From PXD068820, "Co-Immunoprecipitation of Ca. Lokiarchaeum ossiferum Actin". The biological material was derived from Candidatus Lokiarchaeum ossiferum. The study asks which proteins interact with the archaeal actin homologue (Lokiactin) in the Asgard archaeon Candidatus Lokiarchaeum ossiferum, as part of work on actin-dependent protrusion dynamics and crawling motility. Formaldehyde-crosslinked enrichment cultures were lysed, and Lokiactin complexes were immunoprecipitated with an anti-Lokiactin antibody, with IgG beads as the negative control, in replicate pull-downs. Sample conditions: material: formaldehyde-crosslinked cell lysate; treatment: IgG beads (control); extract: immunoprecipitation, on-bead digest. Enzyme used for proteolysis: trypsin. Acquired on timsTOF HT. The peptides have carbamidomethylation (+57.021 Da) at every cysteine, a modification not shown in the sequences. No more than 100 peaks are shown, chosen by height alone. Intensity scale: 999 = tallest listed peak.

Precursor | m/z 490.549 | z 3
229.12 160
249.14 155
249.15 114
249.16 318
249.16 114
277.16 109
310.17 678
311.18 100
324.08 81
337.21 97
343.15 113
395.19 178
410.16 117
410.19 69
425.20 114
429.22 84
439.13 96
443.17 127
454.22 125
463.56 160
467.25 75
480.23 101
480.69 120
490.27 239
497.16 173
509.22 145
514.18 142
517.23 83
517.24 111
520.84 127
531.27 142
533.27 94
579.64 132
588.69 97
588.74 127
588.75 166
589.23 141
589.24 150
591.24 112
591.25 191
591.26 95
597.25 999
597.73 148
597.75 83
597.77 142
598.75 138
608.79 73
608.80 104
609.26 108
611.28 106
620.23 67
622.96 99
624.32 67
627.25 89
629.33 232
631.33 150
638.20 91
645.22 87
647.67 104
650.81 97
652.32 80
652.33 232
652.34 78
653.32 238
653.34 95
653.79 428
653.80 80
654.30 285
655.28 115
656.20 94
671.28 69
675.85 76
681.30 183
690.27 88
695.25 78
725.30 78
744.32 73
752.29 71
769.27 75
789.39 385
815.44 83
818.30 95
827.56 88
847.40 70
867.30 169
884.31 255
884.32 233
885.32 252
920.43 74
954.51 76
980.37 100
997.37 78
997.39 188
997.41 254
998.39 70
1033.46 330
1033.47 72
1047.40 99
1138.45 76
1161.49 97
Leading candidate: YLCDEHNIDYK
Chance of being right: 99%
Mods: only the fixed ones; Chemical formula: C64H92N16O22S; Backbone bonds with an ion: 7 of 10; Protein's organism: Candidatus Lokiarchaeum
Peak annotations:
249.16 a2
277.16 b2
310.17 y2
395.19 y6^2
425.20 y3
517.24 y8^2
588.74 y9-NH3^2
589.24 y9-NH3^2+i
597.25 y9^2
652.33 y5
653.79 y10^2
789.39 y6
818.30 b6
1033.46 y8